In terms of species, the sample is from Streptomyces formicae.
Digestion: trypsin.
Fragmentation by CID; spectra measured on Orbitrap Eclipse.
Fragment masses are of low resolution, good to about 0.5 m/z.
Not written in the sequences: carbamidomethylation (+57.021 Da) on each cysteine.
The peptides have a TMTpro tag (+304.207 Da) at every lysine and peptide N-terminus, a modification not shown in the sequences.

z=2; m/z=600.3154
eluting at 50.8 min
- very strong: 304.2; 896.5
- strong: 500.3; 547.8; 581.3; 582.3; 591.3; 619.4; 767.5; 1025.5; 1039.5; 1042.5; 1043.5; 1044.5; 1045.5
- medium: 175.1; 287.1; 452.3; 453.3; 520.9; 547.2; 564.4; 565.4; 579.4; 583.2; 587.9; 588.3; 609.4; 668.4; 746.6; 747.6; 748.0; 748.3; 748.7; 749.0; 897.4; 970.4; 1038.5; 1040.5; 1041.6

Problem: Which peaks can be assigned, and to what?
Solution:
175.1 y1 +R
304.2 y2 +E
619.4 y5 +SVE
748.3 y6 +E
452.3 b1 +F
581.3 b2 +E
668.4 b3 +S
767.5 b4 +V
896.5 b5 +E
1025.5 b6 +E
287.1 y2-NH3
564.4 b2-NH3
591.3 p-H2O++
897.4 b5 iso1

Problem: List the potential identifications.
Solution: FESVEER, 0.99

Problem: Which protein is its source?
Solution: Uncharacterized protein (KY5_4842, A0A291QDI0), residues 74 to 80.